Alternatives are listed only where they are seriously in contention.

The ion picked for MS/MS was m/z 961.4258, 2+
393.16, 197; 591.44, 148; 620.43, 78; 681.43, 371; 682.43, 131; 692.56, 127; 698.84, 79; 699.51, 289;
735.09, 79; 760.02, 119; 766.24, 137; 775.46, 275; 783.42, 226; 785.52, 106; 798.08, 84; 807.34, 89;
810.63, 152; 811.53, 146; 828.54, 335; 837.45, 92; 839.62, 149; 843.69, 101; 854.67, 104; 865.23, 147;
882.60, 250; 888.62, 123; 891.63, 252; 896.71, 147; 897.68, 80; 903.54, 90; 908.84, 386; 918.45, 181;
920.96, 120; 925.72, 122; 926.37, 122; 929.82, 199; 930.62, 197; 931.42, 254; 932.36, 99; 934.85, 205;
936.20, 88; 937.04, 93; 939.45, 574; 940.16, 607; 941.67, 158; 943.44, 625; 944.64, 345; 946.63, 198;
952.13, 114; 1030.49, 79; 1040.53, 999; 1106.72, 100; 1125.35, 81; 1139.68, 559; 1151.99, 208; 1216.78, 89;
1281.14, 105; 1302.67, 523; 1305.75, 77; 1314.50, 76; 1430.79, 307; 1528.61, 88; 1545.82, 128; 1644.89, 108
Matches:
1. [+57.0215]-GYDVQYVSNFTDVDDK: moderate, 65%
Fragment assignments:
y5+ 591.44
y6+ 692.56
y7+ 839.62
y9+ 1040.53
y10+ 1139.68
y11+ 1302.67
y12+ 1430.79
y14+ 1644.89
b3+ 393.16
b5+ 620.43
b6+ 783.42
b7+ 882.60
b13+ 1545.82
b6-NH3+ 766.24
b11-NH3+ 1314.50
b13-NH3+ 1528.61

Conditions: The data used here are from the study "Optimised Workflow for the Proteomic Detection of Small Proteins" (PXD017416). In terms of species, the sample is from Bacillus subtilis subsp. subtilis str. 168. Conditions of this sample: strain: 168 trp+; material: cells; extract: Lys-C digest; method: LTQ Orbitrap Elite, CID. These are CID spectra. Fragment tolerance: 0.5 m/z.